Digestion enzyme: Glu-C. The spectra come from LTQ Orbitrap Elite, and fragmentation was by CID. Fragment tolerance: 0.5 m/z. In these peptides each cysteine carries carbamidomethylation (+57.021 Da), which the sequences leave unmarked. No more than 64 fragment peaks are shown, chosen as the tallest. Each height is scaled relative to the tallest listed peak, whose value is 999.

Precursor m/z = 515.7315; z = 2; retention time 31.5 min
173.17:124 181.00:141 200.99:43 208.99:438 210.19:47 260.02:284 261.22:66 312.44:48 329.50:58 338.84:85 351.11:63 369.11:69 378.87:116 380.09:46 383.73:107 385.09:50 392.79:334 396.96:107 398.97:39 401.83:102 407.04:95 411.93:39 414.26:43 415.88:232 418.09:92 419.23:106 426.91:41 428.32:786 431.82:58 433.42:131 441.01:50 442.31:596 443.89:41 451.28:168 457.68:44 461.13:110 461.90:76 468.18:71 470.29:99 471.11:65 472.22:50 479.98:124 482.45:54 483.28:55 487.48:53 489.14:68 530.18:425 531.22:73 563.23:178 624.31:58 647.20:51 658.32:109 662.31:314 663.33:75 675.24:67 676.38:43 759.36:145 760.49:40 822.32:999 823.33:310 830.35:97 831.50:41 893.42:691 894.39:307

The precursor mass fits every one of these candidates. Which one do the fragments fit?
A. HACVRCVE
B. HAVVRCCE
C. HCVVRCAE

Option A: HACVRCVE. Per candidate, the matched b and y ions number 13 for A, 10 for B and 5 for C.

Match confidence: confident
Peak assignments: 181.00 a2+, 208.99 b2+, 351.11 b3-H2O+, 369.11 b3+, 392.79 b6++, 407.04 y3+, 442.31 b7++, 468.18 b4+, 563.23 y4+, 624.31 b5+, 662.31 y5+, 663.33 y5+ isotope, 822.32 y6+, 823.33 y6+ isotope, 893.42 y7+, 894.39 y7+ isotope